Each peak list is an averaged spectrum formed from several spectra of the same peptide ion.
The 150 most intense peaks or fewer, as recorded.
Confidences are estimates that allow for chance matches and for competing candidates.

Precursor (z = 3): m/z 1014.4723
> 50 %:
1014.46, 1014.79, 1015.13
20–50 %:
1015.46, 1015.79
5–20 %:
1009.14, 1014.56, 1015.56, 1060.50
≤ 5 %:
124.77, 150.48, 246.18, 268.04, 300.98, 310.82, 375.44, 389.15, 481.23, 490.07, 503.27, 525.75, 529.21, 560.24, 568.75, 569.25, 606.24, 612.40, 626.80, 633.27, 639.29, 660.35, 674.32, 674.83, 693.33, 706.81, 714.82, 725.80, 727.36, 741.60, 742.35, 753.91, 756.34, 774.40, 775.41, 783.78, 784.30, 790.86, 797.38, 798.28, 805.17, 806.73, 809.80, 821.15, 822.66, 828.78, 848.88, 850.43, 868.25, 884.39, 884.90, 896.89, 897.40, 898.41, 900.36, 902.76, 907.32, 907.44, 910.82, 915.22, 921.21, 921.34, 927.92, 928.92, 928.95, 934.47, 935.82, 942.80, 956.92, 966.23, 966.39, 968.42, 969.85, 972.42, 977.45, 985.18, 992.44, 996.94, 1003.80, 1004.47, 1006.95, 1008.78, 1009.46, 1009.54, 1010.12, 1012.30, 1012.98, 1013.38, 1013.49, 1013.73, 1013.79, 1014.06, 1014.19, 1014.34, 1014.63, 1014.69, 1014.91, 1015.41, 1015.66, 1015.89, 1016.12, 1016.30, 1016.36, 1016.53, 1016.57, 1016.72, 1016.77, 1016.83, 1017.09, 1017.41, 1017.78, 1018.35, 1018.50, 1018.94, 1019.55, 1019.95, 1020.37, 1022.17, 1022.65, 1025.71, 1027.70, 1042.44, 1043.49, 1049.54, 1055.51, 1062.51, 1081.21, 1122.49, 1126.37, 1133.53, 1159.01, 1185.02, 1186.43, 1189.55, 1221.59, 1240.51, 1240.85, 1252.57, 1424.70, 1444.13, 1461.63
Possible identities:
1. HNIDFVAHDSLPYADASGAGNDVYEHVK, 98%
Mods: none
Explained intensity: 5%
Bond coverage: 9 of 27
Order taken from the database: H1-A7, P12-A14, D15-A19, G20-D22, V23-H26, V27-K28
Annotation: y2 = 246.18, y6 = 774.40, y9 = 1060.50, y14 = 1461.63, y17++ = 896.89, y19++ = 996.94, b7 = 797.38, b8 = 934.47, b9 = 1049.54, b10++ = 568.75, b14++ = 790.86, y9-NH3 = 1043.49, precursor-H2O+++ = 1008.78

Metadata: Sample origin: Zea mays. Peptides were fragmented with CID. MS2 resolution: low (0.5 m/z tolerance).